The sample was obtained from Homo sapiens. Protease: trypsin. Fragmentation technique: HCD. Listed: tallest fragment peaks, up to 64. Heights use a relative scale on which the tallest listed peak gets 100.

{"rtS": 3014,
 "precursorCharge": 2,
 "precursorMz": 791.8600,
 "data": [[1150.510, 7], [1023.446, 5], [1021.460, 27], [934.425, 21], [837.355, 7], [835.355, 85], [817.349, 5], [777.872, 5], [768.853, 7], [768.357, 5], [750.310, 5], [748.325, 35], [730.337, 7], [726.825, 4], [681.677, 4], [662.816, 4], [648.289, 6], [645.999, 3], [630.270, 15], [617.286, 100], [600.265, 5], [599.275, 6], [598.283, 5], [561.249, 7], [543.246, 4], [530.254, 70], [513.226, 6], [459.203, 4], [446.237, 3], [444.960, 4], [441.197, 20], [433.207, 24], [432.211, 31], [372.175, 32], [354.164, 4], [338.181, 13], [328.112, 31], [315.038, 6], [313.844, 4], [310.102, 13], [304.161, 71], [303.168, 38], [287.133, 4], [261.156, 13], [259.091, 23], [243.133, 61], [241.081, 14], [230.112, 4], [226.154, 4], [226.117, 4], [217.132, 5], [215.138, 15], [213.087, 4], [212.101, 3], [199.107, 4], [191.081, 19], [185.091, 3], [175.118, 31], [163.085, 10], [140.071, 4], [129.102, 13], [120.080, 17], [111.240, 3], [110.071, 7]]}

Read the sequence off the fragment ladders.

Precursor: m/z 791.8600; charge: 2+; neutral mass: 1581.705 Da.

y series (read from the C-terminus; start 19.018, water plus a proton):
y1 175.118: +156.100 = R
y? 530.254: +355.136 = a stretch that the mass alone does not identify
y? 617.286: +87.032 = S
y? 748.325: +131.039 = M
y? 835.355: +87.030 = S
y? 934.425: +99.070 = V
y? 1021.460: +87.035 = S
Delta (MH+ - last y): 561.25 = a stretch that the mass alone does not identify

The b series is read from the N-terminus and starts from a proton (1.007):
b1 191.081: +190.074 = F with the terminal +43.01
b2 304.161: +113.080 = L/I
b3 433.207: +129.046 = E
b? 1150.510: +717.303 = a stretch that the mass alone does not identify
End of the b ladder to MH+ - H2O: 414.19 = a stretch that the mass alone does not identify

Joining the ladders at b 433.207 and y 1021.460: 129.05 = E
Joining the ladders at b 1150.510 and y 530.254: 97.04 = P
Joining the ladders at b 1150.510 and y 175.118: 258.09 = a gap consistent with E + E

From these steps alone: [Carbamyl]-FLEESVSMSP[258.09 Da]R. L is written for L/I.

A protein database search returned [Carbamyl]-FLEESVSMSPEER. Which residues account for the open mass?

258.09 = EE (calculated 258.085)
The whole peptide comes to 1581.698 Da, against 1581.705 measured.

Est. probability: 90%
Assigned peaks:
* 120.080 = imm F
* 163.085 = a(1)
* 175.118 = y(1)
* 185.091 = SP internal
* 191.081 = b(1)
* 215.138 = LE-CO internal
* 241.081 = EE-H2O internal
* 243.133 = LE internal
* 259.091 = EE internal
* 287.133 = y(2)-NH3
* 304.161 = b(2)
* 354.164 = LEE-H2O internal
* 372.175 = LEE internal
* 433.207 = b(3)
* 459.203 = y(8)-NH3++
* 513.226 = y(4)-NH3
* 530.254 = y(4)
* 599.275 = y(5)-H2O
* 600.265 = y(5)-NH3
* 617.286 = y(5)
* 730.337 = b(6)-H2O
* 748.325 = y(6)
* 817.349 = y(7)-H2O
* 835.355 = y(7)
* 934.425 = y(8)
* 1021.460 = y(9)
* 1150.510 = b(10)